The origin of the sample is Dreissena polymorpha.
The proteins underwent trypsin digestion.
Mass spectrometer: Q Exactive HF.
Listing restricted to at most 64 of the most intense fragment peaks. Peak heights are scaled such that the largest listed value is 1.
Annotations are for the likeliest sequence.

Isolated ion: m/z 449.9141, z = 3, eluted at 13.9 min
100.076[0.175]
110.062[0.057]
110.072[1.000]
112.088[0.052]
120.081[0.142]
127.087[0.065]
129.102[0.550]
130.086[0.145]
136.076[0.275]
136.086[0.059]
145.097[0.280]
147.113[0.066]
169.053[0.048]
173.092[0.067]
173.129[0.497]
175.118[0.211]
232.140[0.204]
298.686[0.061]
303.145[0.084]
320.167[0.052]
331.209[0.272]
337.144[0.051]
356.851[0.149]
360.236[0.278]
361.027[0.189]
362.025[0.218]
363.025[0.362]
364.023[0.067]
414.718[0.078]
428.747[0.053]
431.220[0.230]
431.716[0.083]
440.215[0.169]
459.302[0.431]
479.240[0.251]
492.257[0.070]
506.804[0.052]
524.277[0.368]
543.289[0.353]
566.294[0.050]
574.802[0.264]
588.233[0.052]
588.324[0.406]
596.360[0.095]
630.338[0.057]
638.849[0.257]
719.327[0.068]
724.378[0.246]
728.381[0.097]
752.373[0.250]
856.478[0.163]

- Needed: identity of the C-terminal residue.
  That is lysine (K).

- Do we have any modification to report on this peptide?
  Modifications to report: none.

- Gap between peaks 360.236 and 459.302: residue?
  For a gap of 99.066, the match is valine (V), with residue mass 99.068.

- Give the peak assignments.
  147.113: y_1; 360.236: y_3; 459.302: y_4; 596.360: y_5; 298.686: y_5^2; 856.478: y_7; 428.747: y_7^2; 588.324: y_9^2; 638.849: y_10^2; 173.092: b_2; 492.257: b_4; 752.373: b_6; 129.102: y_1-H2O; 130.086: y_1-NH3; 630.338: y_10-NH3^2; 145.097: a_2; 724.378: a_6; 110.072: immonium H; 112.088: immonium R-NH3; 136.076: immonium Y

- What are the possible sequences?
  #1 ATYRPYHVGRK [firm]

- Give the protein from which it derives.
  Sushi domain-containing protein (DPMN_150157, A0A9D4FFV8), residues 31 to 41 (not unique: other genes encoding it, 1).

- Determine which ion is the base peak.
  The peak at m/z 110.072 is immonium H: the immonium ion of histidine.

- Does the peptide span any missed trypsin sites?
  Missed after R10; count 1.